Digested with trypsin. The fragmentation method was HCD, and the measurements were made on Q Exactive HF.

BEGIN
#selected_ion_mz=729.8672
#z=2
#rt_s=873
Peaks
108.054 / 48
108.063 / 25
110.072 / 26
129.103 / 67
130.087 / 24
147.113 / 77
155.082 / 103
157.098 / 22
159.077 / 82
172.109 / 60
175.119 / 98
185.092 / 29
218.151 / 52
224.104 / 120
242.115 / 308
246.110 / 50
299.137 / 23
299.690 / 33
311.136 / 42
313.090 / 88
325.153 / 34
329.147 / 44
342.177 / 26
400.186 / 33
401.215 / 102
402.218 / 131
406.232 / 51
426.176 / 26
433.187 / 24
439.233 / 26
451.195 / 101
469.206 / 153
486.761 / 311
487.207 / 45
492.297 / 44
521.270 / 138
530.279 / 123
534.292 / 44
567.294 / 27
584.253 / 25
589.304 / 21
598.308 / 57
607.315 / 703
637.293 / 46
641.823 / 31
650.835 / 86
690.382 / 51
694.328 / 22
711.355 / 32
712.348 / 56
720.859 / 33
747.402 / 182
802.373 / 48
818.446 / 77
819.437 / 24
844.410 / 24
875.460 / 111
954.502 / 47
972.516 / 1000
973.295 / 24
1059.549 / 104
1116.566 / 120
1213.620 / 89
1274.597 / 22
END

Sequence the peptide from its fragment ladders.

The neutral mass is 1457.720 Da for the 2+ precursor at m/z 729.8672.

The y ions, taken from the C-terminus, build up from water plus a proton (19.018):
y1 147.113: +128.095 = K
y2 218.151: +71.038 = A
y4 406.232: +188.081 = a gap consistent with G + M, or S + T
y5 534.292: +128.060 = Q
y? 690.382: +156.090 = a gap consistent with R, or G + V
y? 747.402: +57.020 = G
y? 818.446: +71.044 = A
y? 875.460: +57.014 = G
y? 972.516: +97.056 = P
y? 1059.549: +87.033 = S
y? 1116.566: +57.017 = G
y? 1213.620: +97.054 = P
Spacing between the final y ion and MH+: 245.11 = residues left unassigned

The b-ion series, read from the N-terminus, with a start of 1.007 (one proton):
b2 159.077: +158.070 = a gap consistent with A + S, or G + T
b3 246.110: +87.033 = S
b5 400.186: +154.076 = a gap consistent with G + P

These steps get as far as [gap 158.070]SPGSPGAG[gap 156.090]Q[gap 188.081]AK, leaving the gaps open.

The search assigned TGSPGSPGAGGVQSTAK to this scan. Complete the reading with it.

TG accounts for the 158.070 gap (calc. 158.069).
GV accounts for the 156.090 gap (calc. 156.090).
ST accounts for the 188.081 gap (calc. 188.080).
The whole peptide comes to 1457.711 Da, against 1457.720 measured.

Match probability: 0.99
Peak identities: {"y1-H2O": 129.103, "y1-NH3": 130.087, "y1": 147.113, "int(PG)": 155.082, "int(GV)": 157.098, "b2": 159.077, "int(SP)": 185.092, "y2": 218.151, "int(GSP-H2O)": 224.104, "int(GSP)": 242.115, "b3": 246.110, "int(GSPG)": 299.137, "b4-H2O": 325.153, "int(SPGS)": 329.147, "int(GGVQ)": 342.177, "b5": 400.186, "y9-NH3²⁺": 401.215, "y4": 406.232, "int(PGAGGV)": 439.233, "b6-H2O": 469.206, "y11²⁺": 486.761, "y12-H2O²⁺": 521.270, "y12²⁺": 530.279, "y5": 534.292, "y14-H2O²⁺": 598.308, "y14²⁺": 607.315, "y15-H2O²⁺": 641.823, "y15²⁺": 650.835, "y7": 690.382, "b9-H2O": 694.328, "precursor-H2O²⁺": 720.859, "y8": 747.402, "y9": 818.446, "y10": 875.460, "y11-H2O": 954.502, "y11": 972.516, "y12": 1059.549, "y13": 1116.566, "y14": 1213.620}